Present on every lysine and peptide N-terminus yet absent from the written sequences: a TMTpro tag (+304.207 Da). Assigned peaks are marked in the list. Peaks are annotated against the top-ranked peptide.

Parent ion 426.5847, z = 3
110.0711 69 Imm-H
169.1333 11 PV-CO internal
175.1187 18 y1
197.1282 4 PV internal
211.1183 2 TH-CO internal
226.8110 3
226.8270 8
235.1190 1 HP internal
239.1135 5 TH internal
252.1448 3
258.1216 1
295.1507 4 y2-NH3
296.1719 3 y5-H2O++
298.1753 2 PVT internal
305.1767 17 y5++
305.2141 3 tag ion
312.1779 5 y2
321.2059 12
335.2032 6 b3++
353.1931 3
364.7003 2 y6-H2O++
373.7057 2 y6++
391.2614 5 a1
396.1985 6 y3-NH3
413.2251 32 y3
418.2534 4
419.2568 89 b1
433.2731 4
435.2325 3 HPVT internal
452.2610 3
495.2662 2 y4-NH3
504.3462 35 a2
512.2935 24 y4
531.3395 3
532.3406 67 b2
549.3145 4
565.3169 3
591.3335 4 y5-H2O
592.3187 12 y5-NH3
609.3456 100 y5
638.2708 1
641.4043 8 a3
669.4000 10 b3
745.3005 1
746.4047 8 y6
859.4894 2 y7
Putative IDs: {"NIHPVTHR": "99%"}
Calculated monoisotopic mass: 1276.7325 Da | Precursor mass error: -0.2 ppm | Protein: Putative esterase/lipase (Bd0737, Q6MPV3) | Residues: 465-472 | Precursor neutral mass: 1276.732 Da | Residues whose order the peaks leave open: none

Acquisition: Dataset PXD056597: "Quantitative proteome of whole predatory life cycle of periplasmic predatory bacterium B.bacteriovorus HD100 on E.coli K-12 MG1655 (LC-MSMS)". Sampled organism(s): Bdellovibrio bacteriovorus HD100. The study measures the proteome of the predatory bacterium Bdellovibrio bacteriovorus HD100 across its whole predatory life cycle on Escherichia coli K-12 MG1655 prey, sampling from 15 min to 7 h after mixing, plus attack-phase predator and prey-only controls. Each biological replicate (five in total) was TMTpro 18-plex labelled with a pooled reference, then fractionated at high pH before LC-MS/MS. The protease here was trypsin. Mass spectrometer used: Orbitrap Fusion Lumos.